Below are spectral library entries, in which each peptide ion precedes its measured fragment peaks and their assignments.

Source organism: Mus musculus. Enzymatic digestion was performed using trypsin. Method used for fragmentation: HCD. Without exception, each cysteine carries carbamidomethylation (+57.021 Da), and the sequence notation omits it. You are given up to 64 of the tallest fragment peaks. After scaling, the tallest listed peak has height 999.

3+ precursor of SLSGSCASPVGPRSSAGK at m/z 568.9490
101.071	27
105.066	60
110.072	97
117.066	39 [internal-SG-CO]
120.081	64
128.107	40
129.102	352 [y1-H2O]
130.086	127 [y1-NH3]
133.043	128 [imm. C(cam)]
136.076	139
141.066	29
141.102	38
145.061	70 [internal-SG]
147.113	142 [y1]
157.097	55 [internal-VG]
169.097	55
169.133	55
173.092	27 [y4-NH3^2+]
173.129	999 [a2]
185.092	40 [internal-SP]
196.072	33
201.124	193 [b2]
204.080	54 [internal-CA-CO]
204.134	73 [y2]
213.033	31
214.082	38
226.118	30
228.098	33
231.109	28
232.075	50 [internal-CA]
240.134	31
248.070	46 [internal-SC]
268.165	38
285.120	33
287.081	42
288.155	27 [b3]
294.181	61
319.107	75 [internal-SCA]
354.141	40
388.544	28
394.547	110
419.767	50
425.215	27
432.778	92
478.270	176 [y10^2+]
481.304	144
497.319	48
513.271	55 [y11-NH3^2+]
515.326	38
521.786	91 [y11^2+]
557.303	49 [y12^2+]
637.320	65 [y13^2+]
696.457	46
702.392	48 [y7]
752.860	33 [y16^2+]
759.411	162 [y8]
767.494	46
827.438	59
858.482	49 [y9]
864.550	119
937.517	38 [y10-H2O]
955.531	403 [y10]
1042.564	142 [y11]
1113.605	50 [y12]
Reliability: 0.99